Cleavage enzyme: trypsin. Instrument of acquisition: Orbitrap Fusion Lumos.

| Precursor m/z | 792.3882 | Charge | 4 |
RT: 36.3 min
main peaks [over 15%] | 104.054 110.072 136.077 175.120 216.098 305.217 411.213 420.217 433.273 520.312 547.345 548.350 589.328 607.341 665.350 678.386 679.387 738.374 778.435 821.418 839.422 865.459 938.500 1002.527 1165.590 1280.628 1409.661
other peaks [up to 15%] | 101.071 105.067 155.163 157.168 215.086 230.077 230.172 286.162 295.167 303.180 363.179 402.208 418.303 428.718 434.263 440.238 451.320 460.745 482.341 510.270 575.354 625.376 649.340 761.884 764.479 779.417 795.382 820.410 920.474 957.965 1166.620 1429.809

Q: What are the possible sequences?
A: (tmtpro)-QSSMTVVSQYDNLEDYHSLPQHQR
Match probability: 99%
Other contenders: n/a

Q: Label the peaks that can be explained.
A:
175.120	y1
303.180	y2
440.238	y3
665.350	y5
778.435	y6
865.459	y7
1002.527	y8
1165.590	y9
1280.628	y10
1409.661	y11
761.884	y12^2+
433.273	b1
520.312	b2
607.341	b3
738.374	b4
839.422	b5
938.500	b6
589.328	b3-H2O
821.418	b5-H2O
920.474	b6-H2O
216.098	internal-SQ
230.077	internal-DN
363.179	internal-PQH
101.071	immonium Q
104.054	immonium M
110.072	immonium H
136.077	immonium Y
305.217	intact tag

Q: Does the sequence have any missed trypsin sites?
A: The peptide contains none.

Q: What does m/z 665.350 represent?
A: The signal at m/z 665.350 is annotated y5: the last 5 residues (PQHQR), charge 1+.

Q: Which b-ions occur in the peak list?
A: b1, b2, b3, b4, b5 and b6.